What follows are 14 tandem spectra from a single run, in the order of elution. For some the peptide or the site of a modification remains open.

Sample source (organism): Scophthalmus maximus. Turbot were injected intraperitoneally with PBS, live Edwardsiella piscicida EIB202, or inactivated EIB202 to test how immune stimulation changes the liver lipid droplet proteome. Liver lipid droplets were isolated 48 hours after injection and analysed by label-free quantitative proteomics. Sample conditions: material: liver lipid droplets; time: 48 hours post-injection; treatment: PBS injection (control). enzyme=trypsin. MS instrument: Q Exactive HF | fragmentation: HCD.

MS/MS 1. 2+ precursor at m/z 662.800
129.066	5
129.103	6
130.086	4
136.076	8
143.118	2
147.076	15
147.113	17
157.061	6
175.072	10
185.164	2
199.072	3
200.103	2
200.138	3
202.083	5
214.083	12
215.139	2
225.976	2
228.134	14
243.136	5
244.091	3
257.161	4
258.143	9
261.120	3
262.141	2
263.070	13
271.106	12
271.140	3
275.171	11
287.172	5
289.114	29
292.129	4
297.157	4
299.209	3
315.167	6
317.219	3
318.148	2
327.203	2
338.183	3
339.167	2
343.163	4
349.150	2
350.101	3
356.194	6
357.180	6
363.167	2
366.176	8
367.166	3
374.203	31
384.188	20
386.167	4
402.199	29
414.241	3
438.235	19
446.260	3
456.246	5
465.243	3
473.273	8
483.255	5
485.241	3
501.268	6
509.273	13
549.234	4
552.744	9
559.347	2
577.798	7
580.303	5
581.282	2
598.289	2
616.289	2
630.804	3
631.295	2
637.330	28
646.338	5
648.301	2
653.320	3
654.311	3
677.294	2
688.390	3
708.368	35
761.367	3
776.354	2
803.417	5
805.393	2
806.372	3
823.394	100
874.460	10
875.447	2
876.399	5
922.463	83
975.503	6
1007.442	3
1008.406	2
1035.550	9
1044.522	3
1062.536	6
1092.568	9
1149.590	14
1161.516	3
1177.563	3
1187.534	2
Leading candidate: M(ox)DSTAN(deam)EIEAVK (0.90)
Calculated monoisotopic mass: 1323.5864 Da | Precursor neutral mass: 1323.585 Da | Residues whose order the peaks leave open: A10-V11
Fragment annotation:
| m/z | ion |
|---|---|
| 147.113 | y1 |
| 317.219 | y3 |
| 446.260 | y4 |
| 559.347 | y5 |
| 688.390 | y6 |
| 803.417 | y7 |
| 874.460 | y8 |
| 975.503 | y9 |
| 1062.536 | y10 |
| 1177.563 | y11 |
| 263.070 | b2 |
| 350.101 | b3 |
| 129.103 | y1-H2O |
| 130.086 | y1-NH3 |
| 299.209 | y3-H2O |
| 1044.522 | y10-H2O |
| 199.072 | b2-CH4SO |
| 630.804 | prec-CH4SO^2 |

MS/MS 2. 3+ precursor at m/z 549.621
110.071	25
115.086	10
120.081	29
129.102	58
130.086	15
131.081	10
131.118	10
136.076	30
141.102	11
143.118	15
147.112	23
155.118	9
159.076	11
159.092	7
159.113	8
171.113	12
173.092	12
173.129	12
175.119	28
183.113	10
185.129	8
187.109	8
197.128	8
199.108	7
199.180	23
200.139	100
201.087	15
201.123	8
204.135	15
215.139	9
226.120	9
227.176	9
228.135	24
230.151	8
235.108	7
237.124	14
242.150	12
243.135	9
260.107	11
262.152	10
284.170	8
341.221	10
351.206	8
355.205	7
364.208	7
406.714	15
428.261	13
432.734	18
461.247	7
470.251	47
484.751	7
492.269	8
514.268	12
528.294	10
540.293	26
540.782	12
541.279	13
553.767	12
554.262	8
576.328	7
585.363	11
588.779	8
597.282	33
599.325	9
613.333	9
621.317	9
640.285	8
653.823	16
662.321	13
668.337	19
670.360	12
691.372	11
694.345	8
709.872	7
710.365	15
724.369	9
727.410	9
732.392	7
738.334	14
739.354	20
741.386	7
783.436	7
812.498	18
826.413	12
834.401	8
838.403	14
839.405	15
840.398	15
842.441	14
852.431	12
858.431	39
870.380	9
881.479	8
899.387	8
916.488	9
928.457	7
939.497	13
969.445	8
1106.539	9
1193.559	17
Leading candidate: NILLSN(deam)EQLEHAHK (0.90); else NILLSNEQ(deam)LEHAHK (0.05)
Calculated monoisotopic mass: 1645.8424 Da | Precursor neutral mass: 1645.841 Da | Residues whose order the peaks leave open: N1-I2, N6-L9
Fragment annotation under the best match:
| m/z | ion |
|---|---|
| 147.112 | y1 |
| 284.170 | y2 |
| 355.205 | y3 |
| 492.269 | y4 |
| 621.317 | y5 |
| 1106.539 | y9 |
| 553.767 | y9^2 |
| 1193.559 | y10 |
| 597.282 | y10^2 |
| 653.823 | y11^2 |
| 710.365 | y12^2 |
| 228.135 | b2 |
| 341.221 | b3 |
| 129.102 | y1-H2O |
| 130.086 | y1-NH3 |
| 588.779 | y10-NH3^2 |
| 200.139 | a2 |
| 110.071 | H immonium |

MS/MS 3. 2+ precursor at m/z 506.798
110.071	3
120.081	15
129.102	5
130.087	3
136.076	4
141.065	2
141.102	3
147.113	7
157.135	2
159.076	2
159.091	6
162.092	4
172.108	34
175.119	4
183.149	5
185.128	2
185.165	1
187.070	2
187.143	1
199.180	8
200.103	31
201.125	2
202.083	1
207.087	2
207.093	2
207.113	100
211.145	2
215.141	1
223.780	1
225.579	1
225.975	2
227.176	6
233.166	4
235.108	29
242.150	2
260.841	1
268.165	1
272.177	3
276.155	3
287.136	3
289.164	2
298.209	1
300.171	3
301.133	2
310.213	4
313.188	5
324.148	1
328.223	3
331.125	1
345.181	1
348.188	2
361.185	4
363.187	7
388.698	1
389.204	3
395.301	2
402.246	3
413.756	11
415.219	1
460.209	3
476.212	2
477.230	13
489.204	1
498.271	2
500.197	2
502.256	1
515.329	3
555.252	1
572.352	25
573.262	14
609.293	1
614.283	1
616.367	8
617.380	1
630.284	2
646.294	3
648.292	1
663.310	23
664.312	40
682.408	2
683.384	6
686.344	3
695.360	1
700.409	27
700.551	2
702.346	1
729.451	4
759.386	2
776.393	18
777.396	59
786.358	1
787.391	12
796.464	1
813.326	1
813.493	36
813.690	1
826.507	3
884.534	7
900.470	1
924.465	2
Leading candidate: (cam)-AALQGLLNR (0.85); else another sequence or form (0.15)
Calculated monoisotopic mass: 1011.5825 Da | Precursor neutral mass: 1011.581 Da | Residues whose order the peaks leave open: none
Fragment annotation:
| m/z | ion |
|---|---|
| 175.119 | y1 |
| 289.164 | y2 |
| 402.246 | y3 |
| 515.329 | y4 |
| 572.352 | y5 |
| 700.409 | y6 |
| 813.493 | y7 |
| 884.534 | y8 |
| 200.103 | b2 |
| 313.188 | b3 |
| 498.271 | b5 |
| 683.384 | y6-NH3 |
| 796.464 | y7-NH3 |
| 172.108 | a2 |

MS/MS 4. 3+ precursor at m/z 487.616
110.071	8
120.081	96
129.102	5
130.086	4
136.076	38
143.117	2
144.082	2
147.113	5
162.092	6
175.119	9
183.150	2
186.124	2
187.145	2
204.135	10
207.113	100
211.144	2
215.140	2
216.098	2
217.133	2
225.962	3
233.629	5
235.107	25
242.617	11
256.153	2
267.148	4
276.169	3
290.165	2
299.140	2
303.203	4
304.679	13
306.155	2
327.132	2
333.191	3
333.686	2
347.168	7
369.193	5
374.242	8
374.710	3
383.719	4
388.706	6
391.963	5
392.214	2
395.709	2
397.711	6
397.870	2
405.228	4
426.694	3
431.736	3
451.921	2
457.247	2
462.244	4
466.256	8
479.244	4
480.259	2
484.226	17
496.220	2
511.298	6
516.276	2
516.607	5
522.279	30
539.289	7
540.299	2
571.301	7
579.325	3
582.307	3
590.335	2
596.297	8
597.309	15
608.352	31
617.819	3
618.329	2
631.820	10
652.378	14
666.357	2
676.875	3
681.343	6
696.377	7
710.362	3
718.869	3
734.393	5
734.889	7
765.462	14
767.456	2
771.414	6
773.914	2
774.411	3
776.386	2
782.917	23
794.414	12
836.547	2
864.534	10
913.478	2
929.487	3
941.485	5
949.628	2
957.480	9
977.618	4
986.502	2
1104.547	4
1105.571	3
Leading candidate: (cam)-LRPDILVIHGDR (0.25); else LRPD(cam)ILVIHGDR (0.20); else another sequence or form (0.55)
Precursor neutral mass: 1459.826 Da
Fragment annotation under the best match:
| m/z | ion |
|---|---|
| 175.119 | y1 |
| 347.168 | y3 |
| 484.226 | y4 |
| 242.617 | y4^2 |
| 597.309 | y5 |
| 696.377 | y6 |
| 539.289 | b4 |
| 652.378 | b5 |
| 765.462 | b6 |
| 864.534 | b7 |
| 977.618 | b8 |
| 143.117 | a1 |
| 511.298 | a4 |
| 110.071 | H immonium |

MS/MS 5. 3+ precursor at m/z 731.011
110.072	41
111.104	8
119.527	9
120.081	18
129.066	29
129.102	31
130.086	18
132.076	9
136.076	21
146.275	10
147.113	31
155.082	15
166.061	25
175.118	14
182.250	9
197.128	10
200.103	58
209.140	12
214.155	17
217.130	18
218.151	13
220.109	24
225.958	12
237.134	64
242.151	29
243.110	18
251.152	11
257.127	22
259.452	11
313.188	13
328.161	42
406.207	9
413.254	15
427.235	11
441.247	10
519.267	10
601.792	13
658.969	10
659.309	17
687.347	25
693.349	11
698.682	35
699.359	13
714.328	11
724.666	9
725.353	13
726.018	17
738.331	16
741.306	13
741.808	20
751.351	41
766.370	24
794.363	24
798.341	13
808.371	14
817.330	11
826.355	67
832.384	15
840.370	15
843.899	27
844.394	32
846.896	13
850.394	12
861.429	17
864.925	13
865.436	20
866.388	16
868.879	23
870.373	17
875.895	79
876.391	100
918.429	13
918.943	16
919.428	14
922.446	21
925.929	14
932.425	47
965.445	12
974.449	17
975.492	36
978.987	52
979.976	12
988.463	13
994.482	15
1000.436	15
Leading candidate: AGAQIVGINC(cam)H(cam)FDPM(ox)TC(cam)VK (0.70); else another sequence or form (0.30)
Precursor neutral mass: 2190.011 Da
Fragment annotation:
| m/z | ion |
|---|---|
| 147.113 | y1 |
| 406.207 | y3 |
| 751.351 | y6 |
| 866.388 | y7 |
| 741.306 | y11^2 |
| 826.355 | y13^2 |
| 875.895 | y14^2 |
| 932.425 | y15^2 |
| 129.066 | b2 |
| 200.103 | b3 |
| 328.161 | b4 |
| 441.247 | b5 |
| 129.102 | y1-H2O |
| 130.086 | y1-NH3 |
| 687.347 | y6-CH4SO |
| 794.363 | y13-CH4SO^2 |
| 413.254 | a5 |
| 257.127 | GAQ internal |
| 313.188 | AQI internal |
| 110.072 | H immonium |
| 120.081 | F immonium |
| 741.808 | y11^2+i |
| 876.391 | y14^2+i |

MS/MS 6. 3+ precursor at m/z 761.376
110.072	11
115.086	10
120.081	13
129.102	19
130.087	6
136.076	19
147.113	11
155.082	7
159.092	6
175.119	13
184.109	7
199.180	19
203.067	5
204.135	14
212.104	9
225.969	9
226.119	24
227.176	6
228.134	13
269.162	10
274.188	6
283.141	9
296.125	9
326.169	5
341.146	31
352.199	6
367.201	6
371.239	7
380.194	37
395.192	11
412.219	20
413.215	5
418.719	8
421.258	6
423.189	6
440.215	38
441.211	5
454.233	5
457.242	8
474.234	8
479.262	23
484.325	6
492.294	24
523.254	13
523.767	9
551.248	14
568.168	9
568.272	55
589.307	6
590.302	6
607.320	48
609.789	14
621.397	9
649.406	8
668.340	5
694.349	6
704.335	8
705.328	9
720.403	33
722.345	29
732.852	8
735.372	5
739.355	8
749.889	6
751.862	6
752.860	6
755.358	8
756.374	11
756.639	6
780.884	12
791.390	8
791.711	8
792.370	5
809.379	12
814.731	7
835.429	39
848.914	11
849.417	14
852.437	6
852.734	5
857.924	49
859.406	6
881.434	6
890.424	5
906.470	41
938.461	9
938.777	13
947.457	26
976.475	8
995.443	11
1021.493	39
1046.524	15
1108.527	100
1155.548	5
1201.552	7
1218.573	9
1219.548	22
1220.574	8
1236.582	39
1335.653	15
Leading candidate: GPE(cam)VQPGPQVQSDADIDAFVR (0.35); else (cam)-GPEVQPGPQVQSDADIDAFVR (0.15); else another sequence or form (0.50)
Precursor neutral mass: 2281.106 Da
Fragment annotation under the best match:
| m/z | ion |
|---|---|
| 175.119 | y1 |
| 274.188 | y2 |
| 421.258 | y3 |
| 492.294 | y4 |
| 607.320 | y5 |
| 720.403 | y6 |
| 835.429 | y7 |
| 906.470 | y8 |
| 1021.493 | y9 |
| 1108.527 | y10 |
| 1236.582 | y11 |
| 1335.653 | y12 |
| 780.884 | y14^2 |
| 857.924 | y16^2 |
| 155.082 | b2 |
| 341.146 | b3 |
| 440.215 | b4 |
| 568.272 | b5 |
| 722.345 | b7 |
| 947.457 | b9 |
| 1046.524 | b10 |
| 589.307 | y5-H2O |
| 1218.573 | y11-H2O |
| 1219.548 | y11-NH3 |
| 609.789 | y11-H2O^2 |
| 848.914 | y16-H2O^2 |
| 849.417 | y16-NH3^2 |
| 551.248 | b5-NH3 |
| 704.335 | b7-H2O |
| 705.328 | b7-NH3 |
| 412.219 | a4 |
| 694.349 | a7 |
| 203.067 | SD internal |
| 226.119 | QP internal |
| 228.134 | VQ internal |
| 283.141 | QPG internal |
| 380.194 | QPGP internal |
| 479.262 | PGPQV internal |
| 120.081 | F immonium |

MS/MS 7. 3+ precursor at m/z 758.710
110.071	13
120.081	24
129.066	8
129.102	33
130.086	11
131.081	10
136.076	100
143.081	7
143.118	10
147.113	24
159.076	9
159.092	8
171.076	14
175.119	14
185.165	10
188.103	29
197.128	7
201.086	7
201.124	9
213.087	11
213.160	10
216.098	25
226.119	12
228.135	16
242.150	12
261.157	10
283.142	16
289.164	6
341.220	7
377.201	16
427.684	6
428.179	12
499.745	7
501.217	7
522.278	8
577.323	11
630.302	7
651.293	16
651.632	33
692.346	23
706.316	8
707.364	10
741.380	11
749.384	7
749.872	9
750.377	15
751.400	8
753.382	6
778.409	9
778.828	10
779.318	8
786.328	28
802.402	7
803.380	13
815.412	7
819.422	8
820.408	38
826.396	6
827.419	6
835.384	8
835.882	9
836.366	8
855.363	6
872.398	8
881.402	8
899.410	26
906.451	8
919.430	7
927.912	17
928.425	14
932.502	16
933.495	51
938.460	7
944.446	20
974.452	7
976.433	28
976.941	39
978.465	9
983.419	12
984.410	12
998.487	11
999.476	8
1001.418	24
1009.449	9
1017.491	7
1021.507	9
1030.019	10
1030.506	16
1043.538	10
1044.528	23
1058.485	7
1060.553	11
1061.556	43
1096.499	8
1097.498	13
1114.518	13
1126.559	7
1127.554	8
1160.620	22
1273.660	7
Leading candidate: NTPQSDGTAELVQLQN(deam)SLTEK (0.98)
Calculated monoisotopic mass: 2273.1023 Da | Precursor neutral mass: 2273.108 Da | Residues whose order the peaks leave open: N1-T2, P3-E10, S17-L18, T19-E20
Fragment annotation:
| m/z | ion |
|---|---|
| 147.113 | y1 |
| 377.201 | y3 |
| 577.323 | y5 |
| 289.164 | y5^2 |
| 692.346 | y6 |
| 820.408 | y7 |
| 933.495 | y8 |
| 1061.556 | y9 |
| 1160.620 | y10 |
| 1030.019 | y19^2 |
| 216.098 | b2 |
| 1001.418 | b10 |
| 1114.518 | b11 |
| 129.102 | y1-H2O |
| 130.086 | y1-NH3 |
| 802.402 | y7-H2O |
| 803.380 | y7-NH3 |
| 1043.538 | y9-H2O |
| 1044.528 | y9-NH3 |
| 522.278 | y9-H2O^2 |
| 1021.507 | y19-NH3^2 |
| 855.363 | b9-NH3 |
| 983.419 | b10-H2O |
| 984.410 | b10-NH3 |
| 1096.499 | b11-H2O |
| 188.103 | a2 |
| 341.220 | LVQ internal |
| 428.179 | PQSD internal |

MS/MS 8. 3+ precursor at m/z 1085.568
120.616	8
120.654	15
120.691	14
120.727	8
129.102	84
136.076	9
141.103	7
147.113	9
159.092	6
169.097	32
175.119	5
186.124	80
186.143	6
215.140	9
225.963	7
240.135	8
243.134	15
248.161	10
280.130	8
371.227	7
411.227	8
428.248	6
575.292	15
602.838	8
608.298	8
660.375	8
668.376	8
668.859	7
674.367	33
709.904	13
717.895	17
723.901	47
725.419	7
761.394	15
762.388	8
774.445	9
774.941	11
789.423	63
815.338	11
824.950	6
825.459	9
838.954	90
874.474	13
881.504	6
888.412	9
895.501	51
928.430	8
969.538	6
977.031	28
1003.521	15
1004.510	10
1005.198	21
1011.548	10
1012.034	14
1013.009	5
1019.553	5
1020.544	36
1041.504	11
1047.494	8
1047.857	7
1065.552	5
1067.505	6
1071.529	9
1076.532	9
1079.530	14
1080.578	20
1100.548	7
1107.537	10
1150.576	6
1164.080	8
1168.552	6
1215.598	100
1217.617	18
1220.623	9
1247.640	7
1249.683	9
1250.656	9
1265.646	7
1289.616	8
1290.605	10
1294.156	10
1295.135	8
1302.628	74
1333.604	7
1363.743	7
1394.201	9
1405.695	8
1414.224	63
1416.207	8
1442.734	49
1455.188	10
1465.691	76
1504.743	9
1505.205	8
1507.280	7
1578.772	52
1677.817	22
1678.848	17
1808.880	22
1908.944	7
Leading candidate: LEK(cam)PSISLTSPHVMVIYSPDEISVTQGNR (0.55); else (cam)-LEKPSISLTSPHVMVIYSPDEISVTQGNR (0.05); else another sequence or form (0.40)
Precursor neutral mass: 3253.682 Da
Fragment annotation under the best match:
| m/z | ion |
|---|---|
| 175.119 | y1 |
| 575.292 | y5 |
| 674.367 | y6 |
| 761.394 | y7 |
| 874.474 | y8 |
| 1003.521 | y9 |
| 1215.598 | y11 |
| 608.298 | y11^2 |
| 1302.628 | y12 |
| 1465.691 | y13 |
| 1578.772 | y14 |
| 1808.880 | y16 |
| 1071.529 | y19^2 |
| 1265.646 | y23^2 |
| 1414.224 | y26^2 |
| 243.134 | b2 |
| 428.248 | b3 |
| 725.419 | b6 |
| 723.901 | b13^2 |
| 789.423 | b14^2 |
| 838.954 | b15^2 |
| 895.501 | b16^2 |
| 977.031 | b17^2 |
| 1020.544 | b18^2 |
| 1247.640 | b22^2 |
| 1100.548 | y10-H2O |
| 1405.695 | y26-NH3^2 |
| 411.227 | b3-NH3 |
| 1011.548 | b18-H2O^2 |
| 1012.034 | b18-NH3^2 |
| 215.140 | a2 |
| 136.076 | Y immonium |

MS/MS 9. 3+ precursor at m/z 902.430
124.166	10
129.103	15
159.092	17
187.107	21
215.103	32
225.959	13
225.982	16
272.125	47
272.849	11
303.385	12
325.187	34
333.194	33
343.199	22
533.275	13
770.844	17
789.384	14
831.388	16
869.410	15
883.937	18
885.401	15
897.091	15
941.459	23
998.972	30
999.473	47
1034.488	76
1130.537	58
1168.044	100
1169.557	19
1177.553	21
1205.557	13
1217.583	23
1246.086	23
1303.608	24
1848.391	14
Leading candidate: VDGVN(-nh3)GLADDLIESGHPENASVAEWK (0.40); else another sequence or form (0.60)
Precursor neutral mass: 2704.268 Da
Fragment annotation:
| m/z | ion |
|---|---|
| 333.194 | y2 |
| 533.275 | y4 |
| 1130.537 | y10 |
| 770.844 | y14^2 |
| 883.937 | y16^2 |
| 941.459 | y17^2 |
| 998.972 | y18^2 |
| 1034.488 | y19^2 |
| 1168.044 | y22^2 |
| 1217.583 | y23^2 |
| 1246.086 | y24^2 |
| 1303.608 | y25^2 |
| 869.410 | y25^3 |
| 215.103 | b2 |
| 272.125 | b3 |
| 129.103 | y1-H2O |
| 187.107 | a2 |
| 159.092 | W immonium |
| 999.473 | y18^2+i |

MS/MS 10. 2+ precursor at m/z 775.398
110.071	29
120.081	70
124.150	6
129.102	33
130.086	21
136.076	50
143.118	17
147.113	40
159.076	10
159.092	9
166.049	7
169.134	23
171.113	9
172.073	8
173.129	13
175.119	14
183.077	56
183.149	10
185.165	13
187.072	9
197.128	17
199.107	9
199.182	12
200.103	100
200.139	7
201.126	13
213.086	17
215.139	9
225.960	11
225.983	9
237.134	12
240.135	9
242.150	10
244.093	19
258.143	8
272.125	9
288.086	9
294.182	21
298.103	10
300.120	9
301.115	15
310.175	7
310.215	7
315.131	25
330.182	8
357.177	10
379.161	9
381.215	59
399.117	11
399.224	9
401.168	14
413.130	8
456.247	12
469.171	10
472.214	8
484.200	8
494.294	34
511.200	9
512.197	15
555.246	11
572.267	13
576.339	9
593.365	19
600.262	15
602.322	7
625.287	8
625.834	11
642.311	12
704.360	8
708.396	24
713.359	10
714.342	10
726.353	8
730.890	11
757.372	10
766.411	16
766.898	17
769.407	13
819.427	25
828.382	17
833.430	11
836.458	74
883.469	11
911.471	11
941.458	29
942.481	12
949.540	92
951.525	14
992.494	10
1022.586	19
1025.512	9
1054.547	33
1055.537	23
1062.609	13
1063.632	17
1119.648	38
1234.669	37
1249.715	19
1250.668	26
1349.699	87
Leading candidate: AQDDGLLQDVISFK at M+1 (0.99)
Calculated monoisotopic mass: 1547.7831 Da | Precursor neutral mass: 1548.781 Da (M+1 peak) | Residues whose order the peaks leave open: A1-Q2
Fragment annotation:
| m/z | ion |
|---|---|
| 147.113 | y1 |
| 294.182 | y2 |
| 381.215 | y3 |
| 494.294 | y4 |
| 593.365 | y5 |
| 708.396 | y6 |
| 836.458 | y7 |
| 949.540 | y8 |
| 1062.609 | y9 |
| 1119.648 | y10 |
| 1234.669 | y11 |
| 1349.699 | y12 |
| 200.103 | b2 |
| 315.131 | b3 |
| 600.262 | b6 |
| 713.359 | b7 |
| 129.102 | y1-H2O |
| 130.086 | y1-NH3 |
| 576.339 | y5-NH3 |
| 819.427 | y7-NH3 |
| 183.077 | b2-NH3 |
| 298.103 | b3-NH3 |
| 413.130 | b4-NH3 |
| 469.171 | b5-H2O |
| 572.267 | a6 |
| 143.118 | GL-CO internal |
| 171.113 | GL internal |
| 173.129 | IS-CO internal |
| 201.126 | IS internal |
| 242.150 | LQ internal |
| 244.093 | QD internal |
| 288.086 | DDG internal |
| 357.177 | LQD internal |
| 399.224 | DGLL internal |
| 401.168 | DDGL internal |
| 456.247 | LQDV internal |
| 120.081 | F immonium |

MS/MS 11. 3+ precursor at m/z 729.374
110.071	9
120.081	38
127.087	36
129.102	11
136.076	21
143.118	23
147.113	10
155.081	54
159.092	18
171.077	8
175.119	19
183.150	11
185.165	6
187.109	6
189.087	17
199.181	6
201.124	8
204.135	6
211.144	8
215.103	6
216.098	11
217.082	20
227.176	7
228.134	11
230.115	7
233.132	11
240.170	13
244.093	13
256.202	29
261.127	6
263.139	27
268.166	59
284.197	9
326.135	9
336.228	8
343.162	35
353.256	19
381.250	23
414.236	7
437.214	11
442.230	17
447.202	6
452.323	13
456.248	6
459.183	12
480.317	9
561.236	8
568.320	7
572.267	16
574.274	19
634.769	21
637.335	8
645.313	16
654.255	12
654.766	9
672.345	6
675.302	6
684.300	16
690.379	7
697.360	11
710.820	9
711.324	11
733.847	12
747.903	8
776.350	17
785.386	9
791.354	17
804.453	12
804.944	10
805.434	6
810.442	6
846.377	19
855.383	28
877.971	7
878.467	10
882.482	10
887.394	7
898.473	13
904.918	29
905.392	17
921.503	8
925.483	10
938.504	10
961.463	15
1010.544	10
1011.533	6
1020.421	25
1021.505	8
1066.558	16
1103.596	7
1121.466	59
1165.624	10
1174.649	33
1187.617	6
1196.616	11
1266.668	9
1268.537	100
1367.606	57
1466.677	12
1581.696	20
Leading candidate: SENTFLDLTVQQIEH(cam)LNK (0.35); else another sequence or form (0.65)
Precursor neutral mass: 2185.100 Da
Fragment annotation:
| m/z | ion |
|---|---|
| 147.113 | y1 |
| 568.320 | y4 |
| 697.360 | y5 |
| 810.442 | y6 |
| 938.504 | y7 |
| 1066.558 | y8 |
| 1165.624 | y9 |
| 1266.668 | y10 |
| 690.379 | y11^2 |
| 747.903 | y12^2 |
| 804.453 | y13^2 |
| 877.971 | y14^2 |
| 217.082 | b2 |
| 129.102 | y1-H2O |
| 561.236 | b5-H2O |
| 675.302 | b6-NH3 |
| 189.087 | a2 |
| 110.071 | H immonium |
| 120.081 | F immonium |
| 878.467 | y14^2+i |

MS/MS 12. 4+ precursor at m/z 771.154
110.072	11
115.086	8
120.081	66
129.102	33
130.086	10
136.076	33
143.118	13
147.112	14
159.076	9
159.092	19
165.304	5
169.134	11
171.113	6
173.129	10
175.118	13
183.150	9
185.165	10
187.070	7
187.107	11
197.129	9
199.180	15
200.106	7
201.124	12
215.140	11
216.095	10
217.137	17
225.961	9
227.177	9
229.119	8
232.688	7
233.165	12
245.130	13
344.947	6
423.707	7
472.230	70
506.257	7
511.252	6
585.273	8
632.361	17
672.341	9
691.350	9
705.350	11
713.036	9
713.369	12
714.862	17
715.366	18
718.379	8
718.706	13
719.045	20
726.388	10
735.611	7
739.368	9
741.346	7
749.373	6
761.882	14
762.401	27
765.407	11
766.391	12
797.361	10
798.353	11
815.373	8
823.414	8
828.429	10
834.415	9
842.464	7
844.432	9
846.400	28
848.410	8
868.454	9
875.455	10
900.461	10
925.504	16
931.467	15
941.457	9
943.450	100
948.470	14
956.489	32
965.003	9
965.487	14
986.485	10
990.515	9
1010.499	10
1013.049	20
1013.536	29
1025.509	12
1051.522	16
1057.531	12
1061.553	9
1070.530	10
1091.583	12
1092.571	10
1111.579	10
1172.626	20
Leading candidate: LMTDPNNLSAFVNRPALGILPPENFPDK at M+1 (0.90)
Calculated monoisotopic mass: 3079.5801 Da | Precursor neutral mass: 3080.587 Da (M+1 peak) | Residues whose order the peaks leave open: L1-M2, T3-L8, S9-G18, P22-N24, F25-D27
Fragment annotation:
| m/z | ion |
|---|---|
| 147.112 | y1 |
| 506.257 | y4 |
| 846.400 | y7 |
| 423.707 | y7^2 |
| 943.450 | y8 |
| 472.230 | y8^2 |
| 1091.583 | y20^2 |
| 245.130 | b2 |
| 956.489 | b18^2 |
| 1013.049 | b19^2 |
| 129.102 | y1-H2O |
| 130.086 | y1-NH3 |
| 217.137 | a2 |
| 766.391 | prec-H2O^4 |
| 120.081 | F immonium |

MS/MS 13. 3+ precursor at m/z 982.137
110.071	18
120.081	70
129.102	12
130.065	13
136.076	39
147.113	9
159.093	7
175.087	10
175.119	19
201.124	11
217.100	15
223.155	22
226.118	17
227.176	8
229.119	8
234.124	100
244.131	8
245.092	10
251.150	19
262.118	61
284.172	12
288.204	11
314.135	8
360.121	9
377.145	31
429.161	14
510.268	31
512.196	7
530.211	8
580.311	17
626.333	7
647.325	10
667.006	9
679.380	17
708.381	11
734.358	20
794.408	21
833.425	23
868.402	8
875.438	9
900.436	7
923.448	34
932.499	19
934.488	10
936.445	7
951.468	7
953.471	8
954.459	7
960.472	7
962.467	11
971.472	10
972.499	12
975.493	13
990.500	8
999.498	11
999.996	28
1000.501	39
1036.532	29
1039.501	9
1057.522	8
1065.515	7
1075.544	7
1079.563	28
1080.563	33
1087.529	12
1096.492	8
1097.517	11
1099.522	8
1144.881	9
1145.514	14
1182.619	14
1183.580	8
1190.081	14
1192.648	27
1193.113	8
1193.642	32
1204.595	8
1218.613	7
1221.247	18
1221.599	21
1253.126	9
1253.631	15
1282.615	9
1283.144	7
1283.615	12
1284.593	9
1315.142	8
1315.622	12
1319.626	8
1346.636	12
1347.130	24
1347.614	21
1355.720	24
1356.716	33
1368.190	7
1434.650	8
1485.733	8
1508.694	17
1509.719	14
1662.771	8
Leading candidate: GSVLTWSDINYSLN(deam)GDGQLEDVYEIR (0.90)
Calculated monoisotopic mass: 2943.3774 Da | Precursor neutral mass: 2943.389 Da | Residues whose order the peaks leave open: G1-V3, L4-N10, Y11-L13, N14-Q18, Y23-E24
Fragment annotation:
| m/z | ion |
|---|---|
| 175.119 | y1 |
| 288.204 | y2 |
| 580.311 | y4 |
| 679.380 | y5 |
| 794.408 | y6 |
| 923.448 | y7 |
| 1036.532 | y8 |
| 1508.694 | y13 |
| 936.445 | y16^2 |
| 244.131 | b3 |
| 1204.595 | y10-NH3 |
| 1319.626 | y11-NH3 |
| 226.118 | b3-H2O |
| 626.333 | b6-H2O |
| 136.076 | Y immonium |
| 159.093 | W immonium |

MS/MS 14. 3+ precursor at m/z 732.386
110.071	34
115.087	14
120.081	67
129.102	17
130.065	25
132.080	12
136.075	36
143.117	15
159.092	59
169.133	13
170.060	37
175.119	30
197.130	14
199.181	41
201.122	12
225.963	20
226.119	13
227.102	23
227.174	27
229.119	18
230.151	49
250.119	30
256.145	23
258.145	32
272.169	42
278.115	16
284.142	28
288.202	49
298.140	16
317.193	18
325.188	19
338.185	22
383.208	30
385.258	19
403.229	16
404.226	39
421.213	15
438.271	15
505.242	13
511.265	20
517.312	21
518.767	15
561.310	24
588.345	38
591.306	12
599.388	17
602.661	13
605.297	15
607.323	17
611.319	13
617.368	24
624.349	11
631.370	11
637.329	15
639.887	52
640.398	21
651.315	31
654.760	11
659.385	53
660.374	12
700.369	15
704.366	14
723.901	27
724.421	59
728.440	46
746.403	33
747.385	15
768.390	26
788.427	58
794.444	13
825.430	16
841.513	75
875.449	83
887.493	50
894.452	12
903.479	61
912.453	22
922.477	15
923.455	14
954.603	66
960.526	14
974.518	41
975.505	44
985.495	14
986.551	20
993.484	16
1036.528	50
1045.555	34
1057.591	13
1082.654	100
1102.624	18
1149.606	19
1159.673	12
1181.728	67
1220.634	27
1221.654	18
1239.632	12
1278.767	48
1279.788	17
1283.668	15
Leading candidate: (cam)-TVYTFVGSPEAVVEAALSAAR (0.50); else another sequence or form (0.50)
Precursor neutral mass: 2194.136 Da
Fragment annotation:
| m/z | ion |
|---|---|
| 175.119 | y1 |
| 317.193 | y3 |
| 404.226 | y4 |
| 517.312 | y5 |
| 588.345 | y6 |
| 659.385 | y7 |
| 788.427 | y8 |
| 887.493 | y9 |
| 986.551 | y10 |
| 1057.591 | y11 |
| 258.145 | b2 |
| 421.213 | b3 |
| 768.390 | b6 |
| 825.430 | b7 |
| 912.453 | b8 |
| 651.315 | b5-H2O |
| 894.452 | b8-H2O |
| 230.151 | a2 |
| 298.140 | PEA internal |
| 120.081 | F immonium |
| 136.075 | Y immonium |